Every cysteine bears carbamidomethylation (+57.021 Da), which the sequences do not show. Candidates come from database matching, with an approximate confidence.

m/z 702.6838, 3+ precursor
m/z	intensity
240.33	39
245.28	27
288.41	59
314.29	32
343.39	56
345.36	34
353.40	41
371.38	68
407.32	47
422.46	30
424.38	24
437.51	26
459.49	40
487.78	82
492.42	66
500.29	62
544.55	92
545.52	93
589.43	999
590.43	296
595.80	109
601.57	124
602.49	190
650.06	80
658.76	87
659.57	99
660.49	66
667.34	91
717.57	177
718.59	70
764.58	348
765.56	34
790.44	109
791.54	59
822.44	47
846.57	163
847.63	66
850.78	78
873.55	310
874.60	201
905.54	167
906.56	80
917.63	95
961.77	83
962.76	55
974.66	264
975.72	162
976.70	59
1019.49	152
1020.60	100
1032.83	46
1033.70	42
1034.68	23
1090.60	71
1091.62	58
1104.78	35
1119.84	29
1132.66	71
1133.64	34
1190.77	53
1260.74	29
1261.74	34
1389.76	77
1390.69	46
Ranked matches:
* SYRGPNDDNLGAEKPFLGR: 0.99
Molecular formula: C91H140N28O30; Calculated monoisotopic mass: 2105.0290 Da; Matched intensity: 65%; Backbone bonds with an ion: 11 of 18; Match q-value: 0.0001; Stretches of unproven order: S1-R3, G4-D7, L17-R19
Annotated peaks:
345.36 y3
407.32 b3
459.49 y8++
487.78 y9++
492.42 y4
544.55 y10++
589.43 y5
590.43 y5 M+1
601.57 y11++
650.06 y12-H2O++
658.76 y12++
717.57 y6
718.59 y6 M+1
764.58 y14-H2O++
790.44 b7
791.54 b7 M+1
846.57 y7
847.63 y7 M+1
850.78 y16++
905.54 b8
906.56 b8 M+1
917.63 y8
974.66 y9
975.72 y9 M+1
1019.49 b9
1020.60 b9 M+1
1132.66 b10
1133.64 b10 M+1
1260.74 b12
1389.76 b13
1390.69 b13 M+1

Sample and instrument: The protein sample was treated with trypsin for digestion. Tandem mass spectra were obtained on LTQ Orbitrap Velos. Fragments were measured at unit resolution, so match them within 0.5 m/z.